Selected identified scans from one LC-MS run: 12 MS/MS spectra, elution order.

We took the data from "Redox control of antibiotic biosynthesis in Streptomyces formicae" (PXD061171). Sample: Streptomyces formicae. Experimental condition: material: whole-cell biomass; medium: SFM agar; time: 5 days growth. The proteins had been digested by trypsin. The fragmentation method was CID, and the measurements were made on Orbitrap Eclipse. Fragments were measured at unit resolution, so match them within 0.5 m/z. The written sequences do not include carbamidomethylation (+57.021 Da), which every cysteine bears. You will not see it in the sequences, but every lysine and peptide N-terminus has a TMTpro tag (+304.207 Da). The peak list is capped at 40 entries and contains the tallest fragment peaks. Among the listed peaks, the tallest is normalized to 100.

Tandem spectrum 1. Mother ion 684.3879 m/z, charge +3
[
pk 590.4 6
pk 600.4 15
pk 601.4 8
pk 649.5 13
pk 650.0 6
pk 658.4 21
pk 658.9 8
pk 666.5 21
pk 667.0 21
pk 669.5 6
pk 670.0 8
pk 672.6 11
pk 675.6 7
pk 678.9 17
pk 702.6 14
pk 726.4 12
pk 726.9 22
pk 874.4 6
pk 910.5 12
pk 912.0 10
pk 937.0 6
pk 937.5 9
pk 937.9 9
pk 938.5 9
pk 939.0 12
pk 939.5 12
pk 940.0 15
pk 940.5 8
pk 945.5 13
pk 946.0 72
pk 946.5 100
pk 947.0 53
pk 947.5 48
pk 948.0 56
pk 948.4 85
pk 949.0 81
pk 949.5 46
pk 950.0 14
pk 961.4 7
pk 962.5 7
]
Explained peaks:
y5: 600.4
b4: 590.4
b8: 962.5
b10^2+: 726.9
b14^2+: 939.5
b5-H2O: 669.5
Possible sequences: {"GNGGPSSTGKPTLNR": "90%"}
Modifications: only the fixed ones | Protein match: Dioxygenase (KY5_0687, A0A291Q2I6)

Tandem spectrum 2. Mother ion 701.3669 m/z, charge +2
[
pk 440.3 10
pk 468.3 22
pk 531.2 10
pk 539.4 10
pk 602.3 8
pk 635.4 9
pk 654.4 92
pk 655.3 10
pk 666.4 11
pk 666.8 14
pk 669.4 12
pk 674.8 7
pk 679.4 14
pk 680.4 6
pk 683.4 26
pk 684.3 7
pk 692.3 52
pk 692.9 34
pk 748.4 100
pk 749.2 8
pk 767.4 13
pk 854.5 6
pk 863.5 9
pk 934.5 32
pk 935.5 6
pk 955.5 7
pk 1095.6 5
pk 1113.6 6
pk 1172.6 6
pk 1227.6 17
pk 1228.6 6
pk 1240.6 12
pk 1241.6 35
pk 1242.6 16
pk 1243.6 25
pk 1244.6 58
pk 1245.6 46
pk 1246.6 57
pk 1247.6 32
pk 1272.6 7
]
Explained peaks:
y6: 635.4
y7: 748.4
y8: 863.5
y9: 934.5
b1: 468.3
b2: 539.4
b3: 654.4
b4: 767.4
b5: 854.5
b6: 955.5
b8: 1113.6
b9: 1227.6
y5-NH3: 531.2
b8-H2O: 1095.6
a1: 440.3
parent-H2O^2+: 692.3
b3 M+1: 655.3
y9 M+1: 935.5
b9 M+1: 1228.6
Possible sequences: {"YADLSTSANR": "99%"}
Modifications: only the fixed ones | Protein match: Arginine--tRNA ligase (argS, A0A291QCZ5)

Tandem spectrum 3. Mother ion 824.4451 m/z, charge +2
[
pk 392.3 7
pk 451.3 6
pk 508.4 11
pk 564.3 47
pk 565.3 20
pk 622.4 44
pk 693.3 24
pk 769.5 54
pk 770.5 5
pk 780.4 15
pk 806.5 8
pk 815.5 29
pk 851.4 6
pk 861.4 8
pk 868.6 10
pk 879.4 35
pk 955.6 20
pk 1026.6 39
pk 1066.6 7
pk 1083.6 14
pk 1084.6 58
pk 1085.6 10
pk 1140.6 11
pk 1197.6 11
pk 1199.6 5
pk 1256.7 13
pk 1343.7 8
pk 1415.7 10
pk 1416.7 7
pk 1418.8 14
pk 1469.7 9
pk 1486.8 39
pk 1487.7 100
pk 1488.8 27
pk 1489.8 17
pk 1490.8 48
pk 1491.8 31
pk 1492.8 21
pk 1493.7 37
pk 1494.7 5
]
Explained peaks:
y1: 451.3
y2: 508.4
y4: 622.4
y5: 769.5
y6: 868.6
y7: 955.6
y8: 1084.6
y9: 1199.6
y10: 1256.7
b1: 392.3
b3: 564.3
b4: 693.3
b5: 780.4
b6: 879.4
b7: 1026.6
b8: 1083.6
b9: 1140.6
b10: 1197.6
y8-H2O: 1066.6
b6-H2O: 861.4
parent-H2O^2+: 815.5
y5 M+1: 770.5
y8 M+1: 1085.6
Possible sequences: {"SGDESVFGGGK": "99%"}
Modifications: only the fixed ones | Protein match: Urease subunit alpha (ureC, A0A291Q0W6)

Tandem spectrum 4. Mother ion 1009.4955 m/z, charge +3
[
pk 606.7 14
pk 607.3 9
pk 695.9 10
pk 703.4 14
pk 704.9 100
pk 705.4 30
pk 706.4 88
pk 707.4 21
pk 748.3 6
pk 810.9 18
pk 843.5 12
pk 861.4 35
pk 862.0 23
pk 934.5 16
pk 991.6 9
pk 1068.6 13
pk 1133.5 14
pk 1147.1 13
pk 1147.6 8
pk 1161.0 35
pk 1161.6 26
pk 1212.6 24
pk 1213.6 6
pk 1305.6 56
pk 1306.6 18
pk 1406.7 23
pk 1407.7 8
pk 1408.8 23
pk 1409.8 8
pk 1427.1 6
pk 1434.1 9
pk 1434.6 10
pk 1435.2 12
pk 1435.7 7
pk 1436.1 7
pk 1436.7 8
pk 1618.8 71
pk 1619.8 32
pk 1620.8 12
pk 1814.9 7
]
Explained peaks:
y6: 706.4
y7: 843.5
y10: 1068.6
y12: 1212.6
y12^2+: 606.7
y14: 1408.8
y14^2+: 704.9
y16^2+: 810.9
y17^2+: 861.4
b6: 748.3
b7: 934.5
b9: 1133.5
b11: 1305.6
b12: 1406.7
b14: 1618.8
b16: 1814.9
b22^2+: 1161.0
b27^2+: 1427.1
y14-H2O^2+: 695.9
y6 M+1: 707.4
y12 M+1: 1213.6
b11 M+1: 1306.6
b12 M+1: 1407.7
y14 M+1: 1409.8
b14 M+1: 1619.8
Possible sequences: {"GQGSGGWAQGDTPDPVGSGPAHPGYLTR": "90%"}
Modifications: only the fixed ones | Protein match: Putative esterase (KY5_7363, A0A291QL08)

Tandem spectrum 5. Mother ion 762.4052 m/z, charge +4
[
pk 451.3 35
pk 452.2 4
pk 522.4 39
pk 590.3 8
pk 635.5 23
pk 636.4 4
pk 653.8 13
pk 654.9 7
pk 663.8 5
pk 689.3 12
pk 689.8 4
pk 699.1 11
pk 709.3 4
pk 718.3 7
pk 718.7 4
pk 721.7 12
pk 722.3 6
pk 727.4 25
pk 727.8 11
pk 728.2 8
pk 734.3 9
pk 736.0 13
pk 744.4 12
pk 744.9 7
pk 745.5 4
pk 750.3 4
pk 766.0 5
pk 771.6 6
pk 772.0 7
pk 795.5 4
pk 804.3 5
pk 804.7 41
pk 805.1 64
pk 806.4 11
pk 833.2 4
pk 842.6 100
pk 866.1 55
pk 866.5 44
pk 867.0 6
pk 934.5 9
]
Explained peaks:
y1: 451.3
y2: 522.4
y3: 635.5
y6: 934.5
y11^2+: 727.4
y13^2+: 806.4
b20^3+: 805.1
b21^3+: 842.6
b18^3+ or y4: 734.3
b22^3+ or y14-H2O^2+: 866.1
y1 M+1: 452.2
y3 M+1: 636.4
Possible sequences: {"AVHVEDDDLHGTDVM(ox)GTSLVLAK": "90%"}
Modifications: oxidation on M15 | Protein match: Electron transfer flavoprotein subunit beta (KY5_0897c, A0A291Q352)

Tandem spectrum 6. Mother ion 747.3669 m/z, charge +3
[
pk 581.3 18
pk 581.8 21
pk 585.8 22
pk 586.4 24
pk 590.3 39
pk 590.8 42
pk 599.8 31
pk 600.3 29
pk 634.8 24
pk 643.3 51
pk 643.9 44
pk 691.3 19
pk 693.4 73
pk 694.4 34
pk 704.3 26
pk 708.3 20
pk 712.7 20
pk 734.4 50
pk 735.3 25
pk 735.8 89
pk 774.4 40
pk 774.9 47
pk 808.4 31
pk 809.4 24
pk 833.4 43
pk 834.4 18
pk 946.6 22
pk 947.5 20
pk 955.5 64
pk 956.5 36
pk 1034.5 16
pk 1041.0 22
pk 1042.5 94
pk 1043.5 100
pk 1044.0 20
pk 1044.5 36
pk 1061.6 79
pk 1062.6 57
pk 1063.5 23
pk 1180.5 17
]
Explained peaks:
y7: 693.4
y8: 808.4
y9: 955.5
y10: 1042.5
y11^2+: 590.3
y13^2+: 704.3
b3: 734.4
b4: 833.4
b5: 946.6
b6: 1061.6
b7^2+: 599.8
b8^2+: 643.3
b10^2+: 774.9
y11-H2O^2+: 581.3
b8-NH3^2+ or b8-H2O^2+: 634.8
b9-NH3^2+ or b9-H2O^2+: 708.3
y7 M+1: 694.4
b3 M+1: 735.3
b4 M+1: 834.4
y9 M+1: 956.5
b6 M+1: 1062.6
Possible sequences: {"ENWVLDHSFDSSSGTVR": "99%"}
Modifications: only the fixed ones | Protein match: Oxidoreductase (KY5_5639c, A0A291QGL2)

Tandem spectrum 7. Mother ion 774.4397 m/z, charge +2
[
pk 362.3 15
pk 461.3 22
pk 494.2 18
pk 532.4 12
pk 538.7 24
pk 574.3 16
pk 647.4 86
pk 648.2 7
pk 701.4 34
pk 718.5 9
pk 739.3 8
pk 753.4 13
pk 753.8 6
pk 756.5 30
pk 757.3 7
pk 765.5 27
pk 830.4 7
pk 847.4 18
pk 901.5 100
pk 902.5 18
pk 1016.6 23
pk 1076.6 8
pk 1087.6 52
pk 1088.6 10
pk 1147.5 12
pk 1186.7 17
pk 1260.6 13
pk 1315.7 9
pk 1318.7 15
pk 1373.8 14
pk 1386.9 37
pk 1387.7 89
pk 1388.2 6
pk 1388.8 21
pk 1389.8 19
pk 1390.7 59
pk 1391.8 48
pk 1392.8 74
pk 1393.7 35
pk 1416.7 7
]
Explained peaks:
y7: 701.4
y9: 901.5
y10: 1016.6
y11: 1087.6
y12: 1186.7
b1: 362.3
b2: 461.3
b3: 532.4
b4: 647.4
b5: 718.5
b6: 847.4
b9: 1076.6
b10: 1147.5
b11: 1260.6
b12: 1373.8
parent-H2O^2+: 765.5
b4 M+1: 648.2
y9 M+1: 902.5
y11 M+1: 1088.6
Possible sequences: {"GVADAESAAALIR": "99%"}
Modifications: only the fixed ones | Protein match: PTS system, fructose-specific IIA component (KY5_3404c, A0A291Q9X2)

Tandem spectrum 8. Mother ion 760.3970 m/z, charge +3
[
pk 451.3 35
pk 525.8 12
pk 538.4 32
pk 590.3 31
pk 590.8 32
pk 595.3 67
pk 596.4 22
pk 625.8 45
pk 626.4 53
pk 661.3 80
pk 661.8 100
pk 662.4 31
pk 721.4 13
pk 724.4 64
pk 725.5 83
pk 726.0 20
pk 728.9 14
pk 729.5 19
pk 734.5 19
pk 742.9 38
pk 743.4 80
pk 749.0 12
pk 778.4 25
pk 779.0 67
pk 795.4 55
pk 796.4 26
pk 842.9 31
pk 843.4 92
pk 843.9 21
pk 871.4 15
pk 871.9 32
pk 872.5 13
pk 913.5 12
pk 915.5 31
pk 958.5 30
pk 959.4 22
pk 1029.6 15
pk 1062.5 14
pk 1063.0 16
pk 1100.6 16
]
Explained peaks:
y1: 451.3
y2: 538.4
y3: 595.3
y4: 724.4
y5: 795.4
y6: 958.5
y7: 1029.6
y8: 1100.6
b4: 913.5
b5^2+: 525.8
b6^2+: 590.3
b7^2+: 625.8
b8^2+: 661.8
b9^2+: 742.9
b11^2+: 843.4
b12^2+: 871.9
b10^2+ or y5-NH3: 778.4
y3 M+1: 596.4
y5 M+1: 796.4
y6 M+1: 959.4
Possible sequences: {"FWQFHEAAYAEGSK": "99%"}
Modifications: only the fixed ones | Protein match: Thioredoxin domain-containing protein (KY5_3878c, A0A291QBL1)

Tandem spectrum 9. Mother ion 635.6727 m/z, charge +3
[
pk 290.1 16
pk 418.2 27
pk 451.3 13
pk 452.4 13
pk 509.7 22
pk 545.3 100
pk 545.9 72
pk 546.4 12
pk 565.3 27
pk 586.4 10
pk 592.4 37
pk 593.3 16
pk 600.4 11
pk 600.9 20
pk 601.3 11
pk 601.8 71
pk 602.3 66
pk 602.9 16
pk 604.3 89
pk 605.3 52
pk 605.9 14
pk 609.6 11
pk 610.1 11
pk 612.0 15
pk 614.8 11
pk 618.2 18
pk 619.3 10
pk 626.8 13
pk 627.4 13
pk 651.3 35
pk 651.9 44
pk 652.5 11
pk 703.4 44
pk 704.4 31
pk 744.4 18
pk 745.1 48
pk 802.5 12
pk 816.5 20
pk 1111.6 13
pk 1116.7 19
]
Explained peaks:
y2: 290.1
y3: 418.2
y4: 604.3
y5: 703.4
y6: 816.5
b3: 592.4
b5: 802.5
b6^2+: 452.4
b7^2+: 509.7
b8^2+: 545.3
b9^2+: 601.8
b10^2+: 651.3
b11^2+: 744.4
b3 M+1: 593.3
Possible sequences: {"TGEPLTDALVWQDR": "99%"}
Modifications: only the fixed ones | Protein match: Glycerol kinase (KY5_7303, A0A291QKV0)

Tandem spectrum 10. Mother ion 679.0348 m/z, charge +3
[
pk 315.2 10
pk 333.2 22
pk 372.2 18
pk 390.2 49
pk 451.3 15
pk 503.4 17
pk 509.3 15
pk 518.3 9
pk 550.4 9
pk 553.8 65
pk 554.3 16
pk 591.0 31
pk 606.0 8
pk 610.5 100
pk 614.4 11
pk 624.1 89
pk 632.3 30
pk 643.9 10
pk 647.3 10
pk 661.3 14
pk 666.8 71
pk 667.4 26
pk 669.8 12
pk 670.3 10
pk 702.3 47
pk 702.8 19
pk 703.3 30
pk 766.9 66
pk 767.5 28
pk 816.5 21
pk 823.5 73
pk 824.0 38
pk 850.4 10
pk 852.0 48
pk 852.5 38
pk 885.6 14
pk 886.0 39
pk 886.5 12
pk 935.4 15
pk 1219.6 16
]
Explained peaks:
y3: 333.2
y4: 390.2
y5: 503.4
y6: 632.3
y7: 703.3
y8: 816.5
b6^2+: 518.3
b7^2+: 553.8
b8: 1219.6
b8^2+: 610.5
b9^2+: 666.8
b10^2+: 702.3
b11^2+: 766.9
b12^2+: 823.5
b13^2+: 852.0
y3-H2O: 315.2
y4-H2O: 372.2
y6-H2O: 614.4
Possible sequences: {"EEEITEAIIAELGGTR": "90%"}
Modifications: only the fixed ones | Protein match: Aldehyde dehydrogenase (KY5_4437, A0A291QDC7)

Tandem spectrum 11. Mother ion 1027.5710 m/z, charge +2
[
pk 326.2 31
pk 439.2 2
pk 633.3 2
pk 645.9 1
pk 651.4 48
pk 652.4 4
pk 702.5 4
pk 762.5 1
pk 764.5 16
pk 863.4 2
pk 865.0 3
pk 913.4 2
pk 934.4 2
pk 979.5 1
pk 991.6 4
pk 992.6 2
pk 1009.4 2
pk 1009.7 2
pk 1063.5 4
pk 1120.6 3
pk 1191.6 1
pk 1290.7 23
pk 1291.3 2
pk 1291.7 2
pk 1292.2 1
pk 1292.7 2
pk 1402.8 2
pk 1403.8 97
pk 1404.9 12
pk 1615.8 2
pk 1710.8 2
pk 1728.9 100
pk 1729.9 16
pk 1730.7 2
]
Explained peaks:
y3: 326.2
y4: 439.2
y6: 651.4
y7: 764.5
y10: 991.6
y13: 1292.7
b5: 762.5
b7: 934.4
b8: 1063.5
b11: 1290.7
b12: 1403.8
b14: 1615.8
b15: 1728.9
y6-H2O: 633.3
y6 M+1: 652.4
y10 M+1: 992.6
b12 M+1: 1404.9
b15 M+1: 1729.9
Possible sequences: {"EGSALTAEGGLLPDLPPL": "99%"}
Modifications: only the fixed ones | Protein match: Maleylpyruvate isomerase, mycothiol-dependent (KY5_1889, A0A291Q5Z9)

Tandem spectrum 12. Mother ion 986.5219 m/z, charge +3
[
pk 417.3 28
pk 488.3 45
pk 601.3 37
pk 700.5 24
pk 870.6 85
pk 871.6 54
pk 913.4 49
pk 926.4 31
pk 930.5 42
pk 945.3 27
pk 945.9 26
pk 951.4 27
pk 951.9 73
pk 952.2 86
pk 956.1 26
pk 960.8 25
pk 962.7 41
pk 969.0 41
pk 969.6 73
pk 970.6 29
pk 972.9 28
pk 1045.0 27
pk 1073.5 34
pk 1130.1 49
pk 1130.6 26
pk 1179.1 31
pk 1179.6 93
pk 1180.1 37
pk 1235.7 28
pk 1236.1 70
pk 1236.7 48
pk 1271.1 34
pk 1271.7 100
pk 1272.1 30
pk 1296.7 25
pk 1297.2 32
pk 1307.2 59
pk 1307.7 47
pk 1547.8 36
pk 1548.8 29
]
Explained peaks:
y5: 417.3
y6: 488.3
y7: 601.3
y8: 700.5
y10: 870.6
y11: 969.6
b13: 1547.8
b17^2+: 945.3
b19^2+: 1045.0
b20^2+: 1073.5
b21^2+: 1130.1
b22^2+: 1179.1
b23^2+: 1236.1
b24^2+: 1271.7
b25^2+: 1307.2
y10 M+1: 871.6
y11 M+1: 970.6
b13 M+1: 1548.8
Possible sequences: {"ETNGPGTDTDGVVGLDGVVGLVLAAGGGR": "90%"}
Modifications: only the fixed ones | Protein match: CTP:molybdopterin cytidylyltransferase (KY5_6604c, A0A291QJ78)